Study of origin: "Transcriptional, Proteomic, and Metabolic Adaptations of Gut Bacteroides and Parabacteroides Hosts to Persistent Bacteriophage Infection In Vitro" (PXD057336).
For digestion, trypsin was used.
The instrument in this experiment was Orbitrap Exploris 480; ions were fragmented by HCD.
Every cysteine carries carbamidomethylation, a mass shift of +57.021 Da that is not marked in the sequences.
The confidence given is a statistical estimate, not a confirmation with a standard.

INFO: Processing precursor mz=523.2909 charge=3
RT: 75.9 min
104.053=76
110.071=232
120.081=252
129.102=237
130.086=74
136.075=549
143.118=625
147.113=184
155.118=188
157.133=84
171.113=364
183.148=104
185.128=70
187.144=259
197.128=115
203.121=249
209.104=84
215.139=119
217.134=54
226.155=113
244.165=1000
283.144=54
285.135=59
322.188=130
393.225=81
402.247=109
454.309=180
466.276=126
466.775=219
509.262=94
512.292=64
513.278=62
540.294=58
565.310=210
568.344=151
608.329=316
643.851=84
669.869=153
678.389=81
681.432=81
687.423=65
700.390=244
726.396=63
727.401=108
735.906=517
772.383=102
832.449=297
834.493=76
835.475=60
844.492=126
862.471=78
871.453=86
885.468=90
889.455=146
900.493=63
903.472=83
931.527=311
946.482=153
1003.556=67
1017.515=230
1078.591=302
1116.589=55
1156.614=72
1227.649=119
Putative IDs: {"RGEVALTYIYGIGR": "very likely, 90%"}
Monoisotopic mass: 1566.8518 Da | Explained intensity: 11% | Bonds covered: 5 of 13 | Taxon: Bacteroides intestinalis | Observed mass: 1566.851 Da | Order not fixed by the main ion series: R1-A5, L6-T7, G11-R14
Peak annotations:
104.053=76 (?)
110.071=232 (?)
120.081=252 (?)
129.102=237 (?)
130.086=74 (?)
136.075=549 (immonium Y)
143.118=625 (?)
147.113=184 (?)
155.118=188 (?)
157.133=84 (?)
171.113=364 (?)
183.148=104 (?)
185.128=70 (?)
187.144=259 (?)
197.128=115 (?)
203.121=249 (?)
209.104=84 (?)
215.139=119 (?)
217.134=54 (?)
226.155=113 (?)
244.165=1000 (?)
283.144=54 (?)
285.135=59 (?)
322.188=130 (?)
393.225=81 (?)
402.247=109 (y4)
454.309=180 (?)
466.276=126 (?)
466.775=219 (?)
509.262=94 (?)
512.292=64 (?)
513.278=62 (b5)
540.294=58 (?)
565.310=210 (y5)
568.344=151 (?)
608.329=316 (?)
643.851=84 (?)
669.869=153 (?)
678.389=81 (y6)
681.432=81 (?)
687.423=65 (?)
700.390=244 (?)
726.396=63 (?)
727.401=108 (b7)
735.906=517 (?)
772.383=102 (?)
832.449=297 (?)
834.493=76 (?)
835.475=60 (?)
844.492=126 (?)
862.471=78 (?)
871.453=86 (?)
885.468=90 (?)
889.455=146 (?)
900.493=63 (?)
903.472=83 (?)
931.527=311 (?)
946.482=153 (?)
1003.556=67 (b9)
1017.515=230 (?)
1078.591=302 (?)
1116.589=55 (?)
1156.614=72 (?)
1227.649=119 (?)
Probably co-isolated: VALAHFSYINPLPK/3 at m/z 523.96, with y1 147.11, b2 171.11, y2 244.17, y5 568.34, y6 681.43, b7 726.40, y7 844.49, b8 889.46, y8 931.53, y9 1078.59, b10 1116.59